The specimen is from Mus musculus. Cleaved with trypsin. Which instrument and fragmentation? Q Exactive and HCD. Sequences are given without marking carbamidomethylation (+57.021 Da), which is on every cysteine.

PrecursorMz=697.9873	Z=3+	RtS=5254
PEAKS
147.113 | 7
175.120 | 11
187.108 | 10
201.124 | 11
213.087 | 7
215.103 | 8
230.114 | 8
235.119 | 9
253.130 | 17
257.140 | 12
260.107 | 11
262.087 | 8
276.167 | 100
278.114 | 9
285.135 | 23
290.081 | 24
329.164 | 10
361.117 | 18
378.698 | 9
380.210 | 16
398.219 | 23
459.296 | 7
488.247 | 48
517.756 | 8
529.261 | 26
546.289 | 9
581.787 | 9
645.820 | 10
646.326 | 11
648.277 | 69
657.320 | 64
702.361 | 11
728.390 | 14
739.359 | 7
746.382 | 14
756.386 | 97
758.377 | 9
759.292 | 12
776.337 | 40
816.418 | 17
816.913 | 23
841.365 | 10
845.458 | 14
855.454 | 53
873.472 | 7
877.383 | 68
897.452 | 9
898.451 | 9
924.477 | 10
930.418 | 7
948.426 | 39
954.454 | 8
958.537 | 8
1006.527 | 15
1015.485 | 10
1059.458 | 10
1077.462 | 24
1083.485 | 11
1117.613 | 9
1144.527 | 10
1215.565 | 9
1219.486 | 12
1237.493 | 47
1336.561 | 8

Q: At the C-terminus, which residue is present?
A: R (arginine).

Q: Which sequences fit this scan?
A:
1. HFIMQVVCEATQCPDTR, probability 99%

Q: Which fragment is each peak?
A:
175.120,y1
276.167,y2
488.247,y4
648.277,y5
776.337,y6
877.383,y7
948.426,y8
1077.462,y9
1237.493,y10
1336.561,y11
285.135,b2
398.219,b3
529.261,b4
657.320,b5
329.164,b5++
756.386,b6
378.698,b6++
855.454,b7
1015.485,b8
1144.527,b9
1215.565,b10
930.418,y8-H2O
1059.458,y9-H2O
1219.486,y10-H2O
380.210,b3-H2O
739.359,b6-NH3
257.140,a2
728.390,a6
213.087,int(PD)
230.114,int(TQ)
260.107,int(MQ)
262.087,int(CE-CO)
290.081,int(CE)
361.117,int(CEA)